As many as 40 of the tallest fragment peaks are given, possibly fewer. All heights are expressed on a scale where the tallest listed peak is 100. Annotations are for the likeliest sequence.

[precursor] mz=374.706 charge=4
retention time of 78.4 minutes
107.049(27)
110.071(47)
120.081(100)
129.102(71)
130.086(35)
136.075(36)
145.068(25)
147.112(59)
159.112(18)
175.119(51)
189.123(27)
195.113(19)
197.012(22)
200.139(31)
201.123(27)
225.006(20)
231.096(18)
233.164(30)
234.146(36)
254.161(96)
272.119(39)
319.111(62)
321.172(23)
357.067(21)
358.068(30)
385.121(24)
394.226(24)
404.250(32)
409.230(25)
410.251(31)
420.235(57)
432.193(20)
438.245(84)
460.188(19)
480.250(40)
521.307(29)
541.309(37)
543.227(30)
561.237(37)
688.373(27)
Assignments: 147.112 = y1 +K, 234.146 = y2 +S, 404.250 = y4 +GI, 541.309 = y5 +H, 688.373 = y6 +F, 394.226 = y7 2+ +V, 480.250 = y9 2+ +GD, 254.161 = b2 +RP, 438.245 = b4 +PS, 129.102 = y1-H2O, 130.086 = y1-NH3, 420.235 = b4-H2O, 410.251 = a4, 195.113 = internal-PP, 201.123 = internal-IS, 110.071 = immonium H, 120.081 = immonium F
Likeliest peptide: RPPSVGDVFHGISK
Chance of being right: 0.99
Calculated mass: 1494.7943 Da
Cleavages seen: 9 of 13
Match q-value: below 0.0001
Protein match: Protein FAM193A (FAM193A, P78312)
Protein positions: 639-652
Observed mass: 1494.795 Da
Order taken from the database: R1-P2, P3-S4, G6-D7, G11-I12

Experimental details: Organisms in this study: Homo sapiens and Mus musculus. Proteins were digested with trypsin. These spectra were measured on Q Exactive.